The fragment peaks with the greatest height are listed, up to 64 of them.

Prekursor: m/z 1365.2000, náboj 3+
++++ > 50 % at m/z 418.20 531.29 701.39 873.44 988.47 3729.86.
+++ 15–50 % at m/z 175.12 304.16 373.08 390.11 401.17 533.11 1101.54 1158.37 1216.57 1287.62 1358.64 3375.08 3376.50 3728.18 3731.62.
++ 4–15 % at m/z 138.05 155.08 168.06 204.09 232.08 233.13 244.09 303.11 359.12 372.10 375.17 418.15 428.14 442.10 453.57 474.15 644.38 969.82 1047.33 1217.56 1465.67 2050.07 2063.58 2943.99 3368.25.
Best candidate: C(+57.02)DNC(+57.02)PYNHNPDQADTDNN(+0.98)GEGDAC(+57.02)AADIDGDGILNER, probability 40% / C(+57.02)DNC(+57.02)PYNHNPDQADTDNNGEGDAC(+57.02)AADIDGDGILNER picked at isotope +1, probability 20% / C(+57.02)DNC(+57.02)PYNHNPDQADTDN(+0.98)NGEGDAC(+57.02)AADIDGDGILNER, probability 10% / C(+57.02)DNC(+57.02)PYNHN(+0.98)PDQADTDNNGEGDAC(+57.02)AADIDGDGILNER, probability 5%
Peak annotations (top candidate):
- 701.39: y6
- 873.44: y8
- 418.20: y3
- 531.29: y4
- 988.47: y9
- 175.12: y1
- 1216.57: y11
- 304.16: y2
- 390.11: b3
- 533.11: b4-NH3
- 1287.62: y12
- 373.08: b3-NH3
- 1158.37: b9-NH3
- 375.17: internal PYN
- 644.38: y5
- 244.09: internal DQ
- 232.08: internal AC(+57.02)
- 359.12: internal N(+0.98)GEG
- 303.11: internal AC(+57.02)A

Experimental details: The specimen is from Homo sapiens. Recorded for this sample: strain: HUVEC (primary human umbilical vein endothelial cells); material: endothelial cells; extract: cytoplasmic protein fraction; treatment: untreated control; method: Q Exactive, data-dependent acquisition, label-free. The protease used was trypsin. Note that fragmentation was by HCD.